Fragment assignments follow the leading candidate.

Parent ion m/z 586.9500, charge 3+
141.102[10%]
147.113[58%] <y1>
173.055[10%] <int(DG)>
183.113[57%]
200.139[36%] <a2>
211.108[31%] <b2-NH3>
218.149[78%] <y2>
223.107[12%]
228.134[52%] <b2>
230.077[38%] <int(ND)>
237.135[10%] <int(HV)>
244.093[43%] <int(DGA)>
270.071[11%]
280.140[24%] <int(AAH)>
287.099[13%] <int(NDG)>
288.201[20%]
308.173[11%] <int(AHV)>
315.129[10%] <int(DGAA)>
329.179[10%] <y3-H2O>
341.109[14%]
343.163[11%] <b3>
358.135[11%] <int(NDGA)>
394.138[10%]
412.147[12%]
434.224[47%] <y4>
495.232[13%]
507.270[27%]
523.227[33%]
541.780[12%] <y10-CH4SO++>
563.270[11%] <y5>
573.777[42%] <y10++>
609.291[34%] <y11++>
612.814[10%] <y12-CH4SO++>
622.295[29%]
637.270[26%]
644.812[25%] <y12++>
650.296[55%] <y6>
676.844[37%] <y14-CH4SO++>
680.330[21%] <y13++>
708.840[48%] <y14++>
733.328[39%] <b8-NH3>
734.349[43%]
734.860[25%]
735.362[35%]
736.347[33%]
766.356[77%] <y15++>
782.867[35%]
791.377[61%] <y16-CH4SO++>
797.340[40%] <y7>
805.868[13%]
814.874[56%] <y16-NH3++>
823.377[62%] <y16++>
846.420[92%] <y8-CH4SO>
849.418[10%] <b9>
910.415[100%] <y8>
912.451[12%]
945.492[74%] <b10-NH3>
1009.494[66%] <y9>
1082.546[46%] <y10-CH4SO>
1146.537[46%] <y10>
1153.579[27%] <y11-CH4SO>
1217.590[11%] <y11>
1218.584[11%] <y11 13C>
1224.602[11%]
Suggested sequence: INDGAAAHVLM(+15.99)SESEAK (secure, 99%)
Formula: C72H119N21O28S; Error: +1.6 ppm; Backbone bonds with an ion: 15 of 16; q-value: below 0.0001; Order taken from the database: S14-E15

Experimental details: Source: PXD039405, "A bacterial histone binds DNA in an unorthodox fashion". Sample conditions: organism: Bdellovibrio bacteriovorus; material: cells; extract: whole cell extract; method: Q Exactive, HCD, 120 min gradient. The protease here was trypsin. Precursors were fragmented using HCD.